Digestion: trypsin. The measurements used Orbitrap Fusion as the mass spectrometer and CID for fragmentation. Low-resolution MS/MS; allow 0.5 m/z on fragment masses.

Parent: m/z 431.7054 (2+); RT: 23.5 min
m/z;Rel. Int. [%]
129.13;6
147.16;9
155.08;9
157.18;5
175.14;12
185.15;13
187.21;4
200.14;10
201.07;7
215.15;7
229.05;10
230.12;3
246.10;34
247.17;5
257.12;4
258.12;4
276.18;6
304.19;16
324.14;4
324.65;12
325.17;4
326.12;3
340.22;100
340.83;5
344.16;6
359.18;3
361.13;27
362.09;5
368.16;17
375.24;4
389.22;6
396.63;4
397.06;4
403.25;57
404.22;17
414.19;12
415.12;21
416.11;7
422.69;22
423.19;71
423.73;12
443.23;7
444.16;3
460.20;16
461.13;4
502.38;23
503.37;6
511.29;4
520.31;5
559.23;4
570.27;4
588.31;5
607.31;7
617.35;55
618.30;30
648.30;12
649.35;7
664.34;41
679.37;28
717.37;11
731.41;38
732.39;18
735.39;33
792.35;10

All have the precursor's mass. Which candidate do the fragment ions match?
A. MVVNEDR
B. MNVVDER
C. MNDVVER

Answer: C

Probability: 99%
Assignments: {"y1-H2O": 157.18, "y1": 175.14, "b2-NH3": 229.05, "b2": 246.10, "y2": 304.19, "b3-NH3": 344.16, "b3": 361.13, "b3 M+1": 362.09, "y3": 403.25, "y3 M+1": 404.22, "prec-H2O 2+": 423.19, "b4-NH3": 443.23, "b4": 460.20, "b4 M+1": 461.13, "y4": 502.38, "y4 M+1": 503.37, "b5": 559.23, "y5": 617.35, "y5 M+1": 618.30, "y6": 731.41, "y6 M+1": 732.39}